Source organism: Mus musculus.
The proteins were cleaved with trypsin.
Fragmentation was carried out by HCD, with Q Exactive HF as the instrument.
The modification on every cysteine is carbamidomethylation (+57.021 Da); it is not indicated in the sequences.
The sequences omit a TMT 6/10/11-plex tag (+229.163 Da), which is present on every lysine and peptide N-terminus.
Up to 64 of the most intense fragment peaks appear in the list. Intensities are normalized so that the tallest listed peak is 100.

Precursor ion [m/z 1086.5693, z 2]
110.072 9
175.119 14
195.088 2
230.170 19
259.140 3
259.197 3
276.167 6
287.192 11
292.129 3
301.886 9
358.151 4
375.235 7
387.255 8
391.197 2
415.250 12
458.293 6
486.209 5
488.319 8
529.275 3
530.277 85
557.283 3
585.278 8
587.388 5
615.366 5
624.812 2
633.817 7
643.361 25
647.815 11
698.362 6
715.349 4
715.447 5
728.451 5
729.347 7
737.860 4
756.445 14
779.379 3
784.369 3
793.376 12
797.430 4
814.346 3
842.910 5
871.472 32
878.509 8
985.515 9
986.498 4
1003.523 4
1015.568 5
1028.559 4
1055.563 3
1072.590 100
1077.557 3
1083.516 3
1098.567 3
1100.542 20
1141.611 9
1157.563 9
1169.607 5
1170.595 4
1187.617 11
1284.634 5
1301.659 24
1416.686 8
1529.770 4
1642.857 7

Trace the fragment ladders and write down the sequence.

The precursor m/z of 1086.5693 at charge 2+ translates to a neutral mass of 2171.124 Da.

y series, C-terminal residue first, counted from water plus a proton (19.018):
y1 175.119: +156.101 = R
y2 276.167: +101.048 = T
y3 375.235: +99.068 = V
y4 488.319: +113.084 = L/I
y5 587.388: +99.069 = V
y6 715.447: +128.059 = Q
y7 878.509: +163.062 = Y
y8 1015.568: +137.059 = H
y9 1072.590: +57.022 = G
y10 1187.617: +115.027 = maybe D
y11 1301.659: +114.042 = N
y12 1416.686: +115.027 = D
y13 1529.770: +113.084 = L/I
y14 1642.857: +113.087 = L/I
Subtracting the last y ion from MH+: 529.27 = a mass that would fit H + Y, or N + W, after taking off the terminal +229.16

b ions: N-terminus first, starting mass one proton (1.007):
b1 287.192: +286.185 = G with the terminal +229.16
b2 415.250: +128.058 = Q
b3 530.277: +115.027 = D
b4 643.361: +113.084 = L/I
b5 756.445: +113.084 = L/I
b6 871.472: +115.027 = D
b7 985.515: +114.043 = N
b8 1100.542: +115.027 = maybe D
b9 1157.563: +57.021 = G

The steps fix GQDLLDN{115.027}GHYQVLVTR, where a mass stands for residues that they leave open. Mass does not tell L from I, so L stands for either.

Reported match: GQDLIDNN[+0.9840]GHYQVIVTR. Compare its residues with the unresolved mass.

N[+0.9840] accounts for the 115.027 gap (calc. 115.027).
Its calculated mass is 2171.117 Da, and the precursor gives 2171.124.

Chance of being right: 0.99
Interpreted peaks:
- y1, 175.12
- y2, 276.17
- y3, 375.24
- y4, 488.32
- y5, 587.39
- y6, 715.45
- y7, 878.51
- y8, 1015.57
- y9, 1072.59
- y10, 1187.62
- y11, 1301.66
- y12, 1416.69
- y13, 1529.77
- y14, 1642.86
- b1, 287.19
- b2, 415.25
- b3, 530.28
- b4, 643.36
- b5, 756.45
- b6, 871.47
- b7, 985.52
- b8, 1100.54
- b9, 1157.56
- b10^2+, 647.82
- b11^2+, 729.35
- b12^2+, 793.38
- b13^2+, 842.91
- y2-NH3, 259.14
- y9-NH3, 1055.56
- y10-H2O, 1169.61
- y10-NH3, 1170.60
- y11-NH3, 1284.63
- b8-NH3, 1083.52
- b12-H2O^2+, 784.37
- a1, 259.20
- a2, 387.26
- a4, 615.37
- a5, 728.45
- parent-H2O^2+, 1077.56
- int GH, 195.09
- int YQ, 292.13
- int GHY, 358.15
- int YQV, 391.20
- int GHYQ, 486.21
- imm(H), 110.07
- intact tag, 230.17